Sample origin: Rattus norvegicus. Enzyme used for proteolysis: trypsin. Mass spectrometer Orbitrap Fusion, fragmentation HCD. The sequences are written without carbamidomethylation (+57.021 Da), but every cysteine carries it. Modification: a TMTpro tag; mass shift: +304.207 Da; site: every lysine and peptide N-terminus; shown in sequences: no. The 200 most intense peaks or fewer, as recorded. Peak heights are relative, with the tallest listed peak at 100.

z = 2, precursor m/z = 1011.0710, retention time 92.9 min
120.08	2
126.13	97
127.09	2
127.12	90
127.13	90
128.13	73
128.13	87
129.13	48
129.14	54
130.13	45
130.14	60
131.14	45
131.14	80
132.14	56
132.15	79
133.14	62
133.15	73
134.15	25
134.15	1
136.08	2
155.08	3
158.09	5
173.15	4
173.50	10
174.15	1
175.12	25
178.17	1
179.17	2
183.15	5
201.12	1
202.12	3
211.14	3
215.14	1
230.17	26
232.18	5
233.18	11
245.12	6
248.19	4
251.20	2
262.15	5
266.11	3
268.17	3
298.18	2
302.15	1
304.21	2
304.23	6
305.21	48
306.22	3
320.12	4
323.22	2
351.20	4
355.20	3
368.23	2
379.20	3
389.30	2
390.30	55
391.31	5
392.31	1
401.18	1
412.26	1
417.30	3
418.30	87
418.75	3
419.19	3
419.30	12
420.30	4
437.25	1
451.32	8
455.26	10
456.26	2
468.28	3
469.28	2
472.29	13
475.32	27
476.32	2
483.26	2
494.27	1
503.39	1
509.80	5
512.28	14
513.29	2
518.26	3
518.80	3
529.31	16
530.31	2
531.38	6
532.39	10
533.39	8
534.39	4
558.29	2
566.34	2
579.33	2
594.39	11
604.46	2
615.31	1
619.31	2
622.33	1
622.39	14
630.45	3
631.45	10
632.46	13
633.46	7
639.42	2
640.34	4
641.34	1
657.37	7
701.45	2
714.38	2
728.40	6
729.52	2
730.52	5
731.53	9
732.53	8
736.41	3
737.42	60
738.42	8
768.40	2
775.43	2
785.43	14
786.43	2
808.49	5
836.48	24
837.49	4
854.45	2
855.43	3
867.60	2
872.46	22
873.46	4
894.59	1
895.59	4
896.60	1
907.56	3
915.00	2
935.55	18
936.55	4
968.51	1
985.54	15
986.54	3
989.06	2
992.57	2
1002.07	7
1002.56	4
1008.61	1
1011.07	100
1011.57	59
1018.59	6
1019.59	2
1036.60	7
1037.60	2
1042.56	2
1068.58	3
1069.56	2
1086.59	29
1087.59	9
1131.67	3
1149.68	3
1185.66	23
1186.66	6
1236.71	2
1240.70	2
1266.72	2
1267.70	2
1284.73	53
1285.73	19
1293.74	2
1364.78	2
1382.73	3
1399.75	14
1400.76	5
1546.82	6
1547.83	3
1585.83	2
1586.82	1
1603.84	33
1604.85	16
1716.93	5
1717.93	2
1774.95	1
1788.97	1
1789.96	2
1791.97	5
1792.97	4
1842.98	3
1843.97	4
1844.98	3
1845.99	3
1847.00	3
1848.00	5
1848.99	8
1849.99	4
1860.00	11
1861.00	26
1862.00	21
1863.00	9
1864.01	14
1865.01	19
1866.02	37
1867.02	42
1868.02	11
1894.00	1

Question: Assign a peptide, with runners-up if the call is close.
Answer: IGFDVVTLSGAQGPLSR, 99%

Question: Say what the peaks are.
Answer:
imm F	120.08
tag reporter	126.13
int. GP-CO	127.09
tag reporter	127.12
tag reporter	127.13
tag reporter	128.13
tag reporter	128.13
tag reporter	129.13
tag reporter	129.14
tag reporter	130.13
tag reporter	130.14
tag reporter	131.14
tag reporter	131.14
tag reporter	132.14
tag reporter	132.15
tag reporter	133.14
tag reporter	133.15
tag reporter	134.15
tag reporter	134.15
int. GP	155.08
y1-NH3	158.09
y1	175.12
int. PL-CO	183.15
int. VT	201.12
int. PL	211.14
int. TL	215.14
y2-NH3	245.12
y2	262.15
int. GPL	268.17
int. PLS	298.18
whole tag	305.21
whole tag M+1	306.22
int. GFD	320.12
int. GPLS	355.20
a1	390.30
a1 M+1	391.31
a1 M+2	392.31
b1	418.30
int. GFDV	419.19
b1 M+1	419.30
b1 M+2	420.30
y4-NH3	455.26
y4-NH3 M+1	456.26
y4	472.29
b2	475.32
b2 M+1	476.32
y5-NH3	512.28
y5-NH3 M+1	513.29
y5	529.31
y5 M+1	530.31
a3	594.39
b3	622.39
y6-NH3	640.34
y6-NH3 M+1	641.34
y6	657.37
y7	728.40
b4	737.42
b4 M+1	738.42
y8-NH3	768.40
y8	785.43
y8 M+1	786.43
a5	808.49
b5	836.48
b5 M+1	837.49
y9-H2O	854.45
y9-NH3	855.43
y9	872.46
y9 M+1	873.46
a6	907.56
b6	935.55
b6 M+1	936.55
y10-NH3	968.51
y10	985.54
y10 M+1	986.54
p-H2O++	1002.07
p-H2O++ M+1	1002.56
a7	1008.61
p++	1011.07
p++ M+1	1011.57
b7-H2O	1018.59
b7-H2O M+1	1019.59
b7	1036.60
b7 M+1	1037.60
y11-H2O	1068.58
y11-NH3	1069.56
y11	1086.59
y11 M+1	1087.59
b8-H2O	1131.67
b8	1149.68
y12	1185.66
y12 M+1	1186.66
b9	1236.71
y13-H2O	1266.72
y13-NH3	1267.70
y13	1284.73
y13 M+1	1285.73
b10	1293.74
b11	1364.78
y14-NH3	1382.73
y14	1399.75
y14 M+1	1400.76
y15	1546.82
y15 M+1	1547.83
y16-H2O	1585.83
y16-H2O M+1	1586.82
y16	1603.84
y16 M+1	1604.85